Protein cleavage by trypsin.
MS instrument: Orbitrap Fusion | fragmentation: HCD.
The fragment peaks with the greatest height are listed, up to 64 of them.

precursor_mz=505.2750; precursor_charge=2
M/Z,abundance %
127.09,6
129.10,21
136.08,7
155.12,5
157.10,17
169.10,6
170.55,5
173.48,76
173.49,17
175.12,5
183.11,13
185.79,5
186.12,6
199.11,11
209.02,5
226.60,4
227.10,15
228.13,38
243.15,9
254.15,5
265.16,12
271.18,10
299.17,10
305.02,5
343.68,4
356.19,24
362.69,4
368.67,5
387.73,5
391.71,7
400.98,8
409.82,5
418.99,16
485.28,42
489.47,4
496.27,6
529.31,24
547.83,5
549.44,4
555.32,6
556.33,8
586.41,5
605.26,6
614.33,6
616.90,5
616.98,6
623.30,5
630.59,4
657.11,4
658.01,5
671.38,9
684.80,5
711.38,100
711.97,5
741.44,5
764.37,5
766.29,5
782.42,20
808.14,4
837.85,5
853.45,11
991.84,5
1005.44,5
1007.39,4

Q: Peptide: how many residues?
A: Peptide length = 11 residues.

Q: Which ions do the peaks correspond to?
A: 175.12 y1 +R, 485.28 y5, 243.15 y5++, 614.33 y6 +E, 711.38 y7 +P, 356.19 y7++, 782.42 y8 +A, 391.71 y8++, 853.45 y9 +A, 157.10 b2 +GV, 228.13 b3 +A, 299.17 b4 +A, 129.10 a2, 271.18 a4, 496.27 prec-H2O++, 169.10 int. AP, 199.11 int. PE-CO, 227.10 int. PE

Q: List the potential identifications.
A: GVAAPEPAAAR 0.99